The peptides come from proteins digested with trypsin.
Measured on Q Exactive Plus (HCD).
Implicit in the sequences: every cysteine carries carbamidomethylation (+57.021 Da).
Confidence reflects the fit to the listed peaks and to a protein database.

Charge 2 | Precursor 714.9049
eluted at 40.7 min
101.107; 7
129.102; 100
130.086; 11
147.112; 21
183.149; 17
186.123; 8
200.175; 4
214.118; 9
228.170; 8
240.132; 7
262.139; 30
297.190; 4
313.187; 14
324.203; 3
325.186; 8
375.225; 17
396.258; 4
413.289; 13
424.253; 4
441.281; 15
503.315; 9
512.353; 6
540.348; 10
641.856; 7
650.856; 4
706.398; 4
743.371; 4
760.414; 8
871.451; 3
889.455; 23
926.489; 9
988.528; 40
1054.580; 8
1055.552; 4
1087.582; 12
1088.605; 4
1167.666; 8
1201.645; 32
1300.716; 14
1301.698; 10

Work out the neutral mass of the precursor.
1427.795 Da, obtained as 2 × (m/z − 1.00728).

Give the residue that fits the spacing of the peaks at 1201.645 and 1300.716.
The observed gap, 99.071, agrees with the residue mass of valine (V), 99.068.

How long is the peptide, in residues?
Residue count: 12.

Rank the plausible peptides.
KVNVVEQEKIDK (99%)

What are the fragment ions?
a1	101.107
y1-H2O	129.102
y1-NH3	130.086
y1	147.112
int VN-CO	186.123
a2	200.175
int VN	214.118
b2	228.170
y2	262.139
int VNV	313.187
b3-H2O	324.203
b3-NH3	325.186
y3	375.225
a4	413.289
b4-NH3	424.253
b4	441.281
y4	503.315
a5	512.353
b5	540.348
b11++	641.856
y11++	650.856
parent-NH3++	706.398
y6	760.414
y7-H2O	871.451
y7	889.455
b8	926.489
y8	988.528
b9	1054.580
y9	1087.582
b10	1167.666
y10	1201.645
y11	1300.716

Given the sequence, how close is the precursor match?
Calculated m/z 714.9065 implies an error of -2.2 ppm.

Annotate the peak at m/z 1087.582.
Peak at m/z 1087.582, assigned y9: the last 9 residues (VVEQEKIDK), charge 1+.

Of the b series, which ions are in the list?
b2, b4, b5, b8, b9, b10 and b11.